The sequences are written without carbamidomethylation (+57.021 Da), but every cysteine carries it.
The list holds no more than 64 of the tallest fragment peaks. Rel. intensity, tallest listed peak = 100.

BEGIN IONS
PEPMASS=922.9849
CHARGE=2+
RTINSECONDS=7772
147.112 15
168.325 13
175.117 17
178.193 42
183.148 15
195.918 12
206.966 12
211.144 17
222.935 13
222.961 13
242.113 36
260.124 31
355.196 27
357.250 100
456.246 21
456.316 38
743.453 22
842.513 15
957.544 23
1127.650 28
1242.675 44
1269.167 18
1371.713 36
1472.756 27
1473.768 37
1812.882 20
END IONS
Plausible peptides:
- TGTLTEDGLDVMGVVPLK [firm, 99%]
PTMs: none
Formula: C80H137N19O28S
Calculated mass: 1843.9601 Da
Precursor mass error: -2.6 ppm
Intensity explained: 77%
Backbone bonds with an ion: 11 of 17
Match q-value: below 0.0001
From protein: Polyamine-transporting ATPase 13A2 (ATP13A2, Q9NQ11)
Protein positions: 515-532
Neutral mass: 1843.955 Da
Fragment ions:
- 357.250: y3
- 1242.675: y12
- 456.316: y4
- 1473.768: y14 13C
- 1371.713: y13
- 242.113: b3-18
- 260.124: b3
- 1127.650: y11
- 1472.756: y14
- 355.196: b4-18
- 957.544: y9
- 743.453: y7
- 456.246: b5-18
- 211.144: int PL
- 183.148: int PL-28
- 842.513: y8
- 147.112: y1

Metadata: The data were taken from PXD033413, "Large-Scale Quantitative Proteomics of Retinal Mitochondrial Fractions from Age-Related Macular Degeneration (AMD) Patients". Source organism: Homo sapiens. Conditions of this sample: material: retinal pigment epithelium, organelle-enriched fraction; clinical group: no AMD (Minnesota Grading System stage 1). Proteolysis was carried out with trypsin. What were the spectra measured on? Orbitrap Fusion Lumos.